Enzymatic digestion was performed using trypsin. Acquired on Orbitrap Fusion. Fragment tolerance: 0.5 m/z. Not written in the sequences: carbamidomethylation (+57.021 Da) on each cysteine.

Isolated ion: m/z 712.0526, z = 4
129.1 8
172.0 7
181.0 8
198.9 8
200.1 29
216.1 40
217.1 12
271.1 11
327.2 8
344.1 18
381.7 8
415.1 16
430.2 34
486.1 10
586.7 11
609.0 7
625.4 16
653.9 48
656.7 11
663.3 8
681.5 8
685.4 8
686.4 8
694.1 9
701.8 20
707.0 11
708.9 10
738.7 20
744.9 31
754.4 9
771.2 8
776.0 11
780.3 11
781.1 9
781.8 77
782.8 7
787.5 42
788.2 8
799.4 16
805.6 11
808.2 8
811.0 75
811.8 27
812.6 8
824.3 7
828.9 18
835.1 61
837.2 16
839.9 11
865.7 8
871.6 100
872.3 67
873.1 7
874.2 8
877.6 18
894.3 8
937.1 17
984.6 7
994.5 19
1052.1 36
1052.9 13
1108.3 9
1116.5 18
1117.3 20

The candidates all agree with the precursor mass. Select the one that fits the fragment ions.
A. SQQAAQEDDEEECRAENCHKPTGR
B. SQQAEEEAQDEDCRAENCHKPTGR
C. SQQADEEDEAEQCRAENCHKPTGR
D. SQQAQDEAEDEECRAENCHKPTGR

SQQAAQEDDEEECRAENCHKPTGR, option A. Matching b and y ions: 21 for A, 15 for B, 14 for C and 14 for D.

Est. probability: 99%
Peak labels: 430.2 y(4), 808.2 y(13)^2, 937.1 y(15)^2 +EE, 994.5 y(16)^2 +D, 1052.1 y(17)^2 +D, 701.8 y(17)^3, 1116.5 y(18)^2 +E, 744.9 y(18)^3, 787.5 y(19)^3 +Q, 811.0 y(20)^3 +A, 835.1 y(21)^3 +A, 877.6 y(22)^3 +Q, 216.1 b(2) +SQ, 344.1 b(3) +Q, 415.1 b(4) +A, 486.1 b(5) +A, 874.2 b(15)^2, 198.9 b(2)-NH3, 327.2 b(3)-NH3, 872.3 y(14)^2 or b(22)^3